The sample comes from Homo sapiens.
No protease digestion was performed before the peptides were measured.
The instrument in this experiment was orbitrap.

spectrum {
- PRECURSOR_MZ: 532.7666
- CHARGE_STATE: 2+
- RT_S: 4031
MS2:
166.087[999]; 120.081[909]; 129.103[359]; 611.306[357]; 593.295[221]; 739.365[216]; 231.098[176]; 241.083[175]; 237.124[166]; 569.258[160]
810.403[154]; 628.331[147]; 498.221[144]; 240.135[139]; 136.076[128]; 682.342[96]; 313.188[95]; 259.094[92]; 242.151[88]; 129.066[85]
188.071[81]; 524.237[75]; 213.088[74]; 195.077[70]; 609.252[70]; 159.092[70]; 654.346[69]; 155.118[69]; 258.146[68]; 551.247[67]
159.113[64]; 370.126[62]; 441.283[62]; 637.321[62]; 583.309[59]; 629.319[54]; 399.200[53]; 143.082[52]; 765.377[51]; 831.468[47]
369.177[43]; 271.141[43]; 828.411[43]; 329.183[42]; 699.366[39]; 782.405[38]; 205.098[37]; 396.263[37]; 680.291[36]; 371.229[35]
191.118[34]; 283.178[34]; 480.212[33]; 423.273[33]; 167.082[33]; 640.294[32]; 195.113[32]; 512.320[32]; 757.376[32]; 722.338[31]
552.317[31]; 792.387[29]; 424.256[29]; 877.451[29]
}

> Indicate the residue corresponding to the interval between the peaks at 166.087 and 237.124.
The gap comes to 71.037. The residue that fits is alanine (A), residue mass 71.037.

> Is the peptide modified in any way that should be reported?
None.

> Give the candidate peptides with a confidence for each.
#1 EEEKLQAAF - confident

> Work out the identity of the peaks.
F immonium = 120.081, int(AA) = 143.082, y1 = 166.087, a2 = 231.098, y2 = 237.124, int(EK-H2O) = 240.135, b2-H2O = 241.083, int(LQ) = 242.151, int(EK) = 258.146, b2 = 259.094, int(QAA) = 271.141, int(LQA) = 313.188, b3-H2O = 370.126, int(EKL) = 371.229, int(KLQA) = 441.283, b4-H2O = 498.221, b5-H2O = 611.306, b5 = 629.319, b6-H2O = 739.365, b6 = 757.376, b7-H2O = 810.403, b7 = 828.411

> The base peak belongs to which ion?
m/z 166.087 is assigned as y1, that is, the last residue (F), charge 1+.

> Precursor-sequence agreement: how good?
Against the calculated m/z of 532.7666, the error is +0.1 ppm.